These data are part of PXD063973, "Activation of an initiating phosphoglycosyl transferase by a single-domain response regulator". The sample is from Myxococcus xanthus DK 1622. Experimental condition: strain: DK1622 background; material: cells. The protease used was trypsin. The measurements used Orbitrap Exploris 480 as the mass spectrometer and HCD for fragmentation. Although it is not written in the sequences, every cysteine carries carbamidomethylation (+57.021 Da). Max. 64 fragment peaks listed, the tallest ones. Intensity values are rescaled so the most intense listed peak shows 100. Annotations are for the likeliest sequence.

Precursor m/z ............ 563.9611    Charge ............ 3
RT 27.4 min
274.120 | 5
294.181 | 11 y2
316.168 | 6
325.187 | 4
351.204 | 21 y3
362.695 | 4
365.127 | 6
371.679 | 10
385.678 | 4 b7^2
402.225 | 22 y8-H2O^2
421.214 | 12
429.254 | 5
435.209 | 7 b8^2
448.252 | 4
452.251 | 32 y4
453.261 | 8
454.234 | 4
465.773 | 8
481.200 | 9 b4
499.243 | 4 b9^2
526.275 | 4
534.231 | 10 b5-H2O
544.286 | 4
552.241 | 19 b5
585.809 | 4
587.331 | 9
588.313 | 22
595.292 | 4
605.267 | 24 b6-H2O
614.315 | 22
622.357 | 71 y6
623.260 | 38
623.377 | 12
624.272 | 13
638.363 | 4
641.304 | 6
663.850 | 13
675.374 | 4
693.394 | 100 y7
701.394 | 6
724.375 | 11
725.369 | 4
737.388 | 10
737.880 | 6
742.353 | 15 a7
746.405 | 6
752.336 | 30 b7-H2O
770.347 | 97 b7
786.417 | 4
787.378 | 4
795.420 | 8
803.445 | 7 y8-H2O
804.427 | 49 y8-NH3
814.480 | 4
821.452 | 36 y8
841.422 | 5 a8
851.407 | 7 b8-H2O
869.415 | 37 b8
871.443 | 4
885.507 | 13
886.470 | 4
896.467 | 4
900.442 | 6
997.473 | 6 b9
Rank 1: EDVHAAFVQAGLTGFK, 90%
Modified residues: none
Monoisotopic mass: 1688.8522 Da
Error: +5.5 ppm
Protein: Immunity MXAN-0049 protein domain-containing protein (MXAN_0046, Q1DG94)
Protein positions: 185-200
Organism: Myxococcus xanthus
Precursor neutral mass: 1688.861 Da